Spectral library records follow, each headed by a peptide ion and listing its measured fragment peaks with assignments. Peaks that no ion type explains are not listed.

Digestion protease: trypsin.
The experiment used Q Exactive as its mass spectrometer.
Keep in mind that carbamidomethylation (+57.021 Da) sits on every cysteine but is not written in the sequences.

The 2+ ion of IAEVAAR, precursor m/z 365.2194
157.108 123 y1-18 / 157.134 295 a2
158.093 128 y1-17 / 175.119 999 y1
185.129 171 b2 / 416.263 137 y4
545.304 400 y5 / 616.344 430 y6
Probability correct: 0.98

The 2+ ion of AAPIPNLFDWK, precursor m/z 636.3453
115.087 163 a2 / 120.081 411 immonium F
129.103 179 y1-18 / 130.087 51 y1-17
141.102 38 internal AP-28 / 143.081 41 b2
147.113 147 y1 / 159.091 125 immonium W
169.097 45 internal AP / 183.150 999 internal PI-28
211.145 171 internal PI / 212.104 296 internal PN
233.165 160 internal LF-28 / 240.135 172 b3
261.160 51 internal LF / 316.169 56 y2-17
325.189 200 internal IPN / 333.195 290 y2
448.218 75 y3 / 587.282 167 internal PNLFD
595.291 39 y4 / 708.370 32 y5
822.410 36 y6 / 919.468 674 y7
Probability correct: 0.99

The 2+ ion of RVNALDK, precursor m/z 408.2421
129.103 999 y1-18 / 130.087 622 y1-17
147.113 483 y1 / 239.151 52 b2-17
244.129 47 y2-18 / 245.113 49 y2-17
262.141 199 y2 / 353.191 43 b3-17
358.202 51 y3-17 / 370.221 226 b3
413.264 486 a4 / 424.233 39 b4-17
441.259 823 b4 / 526.347 419 a5
554.341 224 b5 / 652.347 54 b6-17
669.366 436 b6
Probability correct: 0.90